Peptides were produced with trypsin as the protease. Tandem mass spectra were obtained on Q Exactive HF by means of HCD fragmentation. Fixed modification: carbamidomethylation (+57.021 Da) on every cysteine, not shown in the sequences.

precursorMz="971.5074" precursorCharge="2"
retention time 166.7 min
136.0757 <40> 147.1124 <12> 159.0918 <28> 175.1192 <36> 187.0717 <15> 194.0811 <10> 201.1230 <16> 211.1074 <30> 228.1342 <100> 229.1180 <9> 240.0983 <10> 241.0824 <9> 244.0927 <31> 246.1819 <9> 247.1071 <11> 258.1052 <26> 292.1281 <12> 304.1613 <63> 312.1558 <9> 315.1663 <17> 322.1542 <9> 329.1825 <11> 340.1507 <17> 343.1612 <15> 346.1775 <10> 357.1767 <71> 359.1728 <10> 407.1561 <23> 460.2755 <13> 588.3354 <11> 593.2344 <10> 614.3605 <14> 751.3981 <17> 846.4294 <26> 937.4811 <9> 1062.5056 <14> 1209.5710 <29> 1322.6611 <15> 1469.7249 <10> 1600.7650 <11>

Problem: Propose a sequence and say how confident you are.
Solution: {"VQEVYTLTAWYQDVVK": "99%"}

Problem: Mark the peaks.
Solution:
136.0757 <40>[immonium Y] 147.1124 <12>[y1] 159.0918 <28>[immonium W] 175.1192 <36>[none] 187.0717 <15>[none] 194.0811 <10>[none] 201.1230 <16>[internal EV-CO] 211.1074 <30>[b2-NH3] 228.1342 <100>[b2] 229.1180 <9>[internal EV] 240.0983 <10>[none] 241.0824 <9>[none] 244.0927 <31>[none] 246.1819 <9>[y2] 247.1071 <11>[none] 258.1052 <26>[none] 292.1281 <12>[internal YQ] 304.1613 <63>[none] 312.1558 <9>[none] 315.1663 <17>[none] 322.1542 <9>[none] 329.1825 <11>[a3] 340.1507 <17>[b3-NH3] 343.1612 <15>[none] 346.1775 <10>[none] 357.1767 <71>[b3] 359.1728 <10>[internal TAW] 407.1561 <23>[internal YQD] 460.2755 <13>[y4] 588.3354 <11>[y5] 593.2344 <10>[internal WYQD] 614.3605 <14>[none] 751.3981 <17>[y6] 846.4294 <26>[none] 937.4811 <9>[y7] 1062.5056 <14>[none] 1209.5710 <29>[none] 1322.6611 <15>[none] 1469.7249 <10>[y12-NH3] 1600.7650 <11>[none]
Another precursor seems to contribute: GEGVMFLFTDSQIVDER [z=2] - y1 175.1192, b2 187.0717, b3 244.0927, y2 304.1613, b4 343.1612, y7 846.4294, y9 1062.5056, y10 1209.5710, y11 1322.6611, y13 1600.7650